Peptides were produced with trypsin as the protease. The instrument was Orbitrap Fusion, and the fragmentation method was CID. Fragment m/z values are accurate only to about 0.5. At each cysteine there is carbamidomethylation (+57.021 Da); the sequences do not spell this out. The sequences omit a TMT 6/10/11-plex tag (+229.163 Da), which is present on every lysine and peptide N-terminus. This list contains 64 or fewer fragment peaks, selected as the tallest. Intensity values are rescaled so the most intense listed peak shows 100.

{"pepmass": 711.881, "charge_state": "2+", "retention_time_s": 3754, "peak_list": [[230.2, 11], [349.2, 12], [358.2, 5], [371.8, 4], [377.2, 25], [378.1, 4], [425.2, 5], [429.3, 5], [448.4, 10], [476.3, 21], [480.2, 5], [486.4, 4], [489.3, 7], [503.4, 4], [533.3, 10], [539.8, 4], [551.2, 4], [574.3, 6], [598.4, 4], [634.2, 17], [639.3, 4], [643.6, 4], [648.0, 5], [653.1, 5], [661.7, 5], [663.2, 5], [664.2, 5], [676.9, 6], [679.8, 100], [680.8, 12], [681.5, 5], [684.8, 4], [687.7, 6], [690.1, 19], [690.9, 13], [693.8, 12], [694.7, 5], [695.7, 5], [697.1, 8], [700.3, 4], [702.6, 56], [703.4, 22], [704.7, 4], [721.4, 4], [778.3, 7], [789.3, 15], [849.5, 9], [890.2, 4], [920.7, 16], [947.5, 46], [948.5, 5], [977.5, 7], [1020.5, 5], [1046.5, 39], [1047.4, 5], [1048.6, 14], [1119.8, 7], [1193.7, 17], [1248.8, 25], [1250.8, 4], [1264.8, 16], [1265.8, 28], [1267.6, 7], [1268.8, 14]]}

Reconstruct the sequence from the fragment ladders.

The neutral mass calculated from the precursor m/z 711.881 and charge 2+ is 1421.747 Da.

From the C-terminus, the y series, with water plus one proton (19.018) as its origin:
y(n) 503.4: +484.4 = a stretch that the mass alone does not identify
y(n) 574.3: +70.9 = A
y(n) 789.3: +215.0 = a gap, perhaps N + T, or Q + S
y(n) 947.5: +158.2 = a gap, perhaps A + S, or G + T
y(n) 1046.5: +99.0 = V
Last y -> MH+ (whole peptide): 376.3 = F with the terminal +229.16

b ions: N-terminus first, starting mass one proton (1.007):
b1 377.2: +376.2 = F with the terminal +229.16
b2 476.3: +99.1 = V
b3 533.3: +57.0 = G
b4 634.2: +100.9 = T
b5 721.4: +87.2 = S
b6 778.3: +56.9 = G
b7 849.5: +71.2 = A
b8 920.7: +71.2 = A
b9 977.5: +56.8 = G
b10 1048.6: +71.1 = A
b11 1119.8: +71.2 = A
Step from the final b ion to the whole peptide (MH+ - H2O): 284.9 = a gap, perhaps E + R, or V + W

These singly charged ions give only part of the sequence: FVGTSGAAGAA{284.9}.

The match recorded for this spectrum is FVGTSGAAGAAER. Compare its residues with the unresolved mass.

ER accounts for the 284.9 gap (calc. 285.144).
Calculated mass 1421.747 Da; observed 1421.747 Da.

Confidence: 0.99
Labelled peaks: 947.5 y11+; 1046.5 y12+; 377.2 b1+; 476.3 b2+; 634.2 b4+; 920.7 b8+; 789.3 y9+; 1048.6 b10+; 349.2 a1+; 448.4 a2+; 533.3 b3+; 849.5 b7+; 1119.8 b11+; 977.5 b9+; 778.3 b6+; 574.3 y6+; 1020.5 a10+; 358.2 y3-NH3+; 1047.4 y12+ 13C; 948.5 y11+ 13C; 721.4 b5+; 503.4 y5+; 378.1 b1+ 13C